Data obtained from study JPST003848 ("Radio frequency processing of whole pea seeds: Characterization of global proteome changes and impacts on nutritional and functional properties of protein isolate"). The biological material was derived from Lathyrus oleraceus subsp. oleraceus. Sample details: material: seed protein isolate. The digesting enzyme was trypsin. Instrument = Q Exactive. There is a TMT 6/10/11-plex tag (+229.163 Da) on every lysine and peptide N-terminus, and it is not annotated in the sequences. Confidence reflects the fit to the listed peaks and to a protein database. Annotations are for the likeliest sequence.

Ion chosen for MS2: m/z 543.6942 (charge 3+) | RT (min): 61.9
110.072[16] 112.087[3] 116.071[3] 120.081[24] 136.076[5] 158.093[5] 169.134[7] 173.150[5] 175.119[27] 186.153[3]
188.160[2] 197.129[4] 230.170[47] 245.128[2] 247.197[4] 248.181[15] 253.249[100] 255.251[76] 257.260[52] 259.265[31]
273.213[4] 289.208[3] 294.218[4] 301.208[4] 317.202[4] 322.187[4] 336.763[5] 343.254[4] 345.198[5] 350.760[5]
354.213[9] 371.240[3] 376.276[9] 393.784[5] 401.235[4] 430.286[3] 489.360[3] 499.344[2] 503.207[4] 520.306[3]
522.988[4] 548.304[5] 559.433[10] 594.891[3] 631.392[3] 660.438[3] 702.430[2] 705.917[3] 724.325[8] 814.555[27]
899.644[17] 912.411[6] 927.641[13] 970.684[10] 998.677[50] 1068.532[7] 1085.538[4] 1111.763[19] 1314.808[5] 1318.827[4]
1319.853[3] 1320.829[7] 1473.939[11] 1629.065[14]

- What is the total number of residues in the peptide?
  10 residues long.

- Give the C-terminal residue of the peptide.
  Arginine (R).

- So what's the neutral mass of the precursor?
  1628.061 Da, obtained as 3 × (m/z − 1.00728).

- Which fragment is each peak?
  y1 at 175.12, y3 at 371.24, y5 at 631.39, y6 at 702.43, b1(2+) at 294.22, b2(2+) at 350.76, b3 at 814.56, b4 at 927.64, b5 at 998.68, b6 at 1111.76, y1-17 at 158.09, y3-17 at 354.21, a1 at 559.43, a4 at 899.64, a5 at 970.68, p at 1629.07, imm R-17 at 112.09, imm F at 120.08, tag ion at 230.17

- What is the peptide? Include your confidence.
  KLNIALFPVR
Assignment confidence: 99%
Other contenders: -

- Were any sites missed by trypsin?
  1 left uncut: after K1.

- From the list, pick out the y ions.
  y1, y3, y5 and y6.

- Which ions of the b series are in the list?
  b1, b2, b3, b4, b5 and b6.

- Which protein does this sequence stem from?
  N-acetyltransferase domain-containing protein (KIW84_020038, A0A9D4Y4B2, Pisum sativum), residues 24 to 33.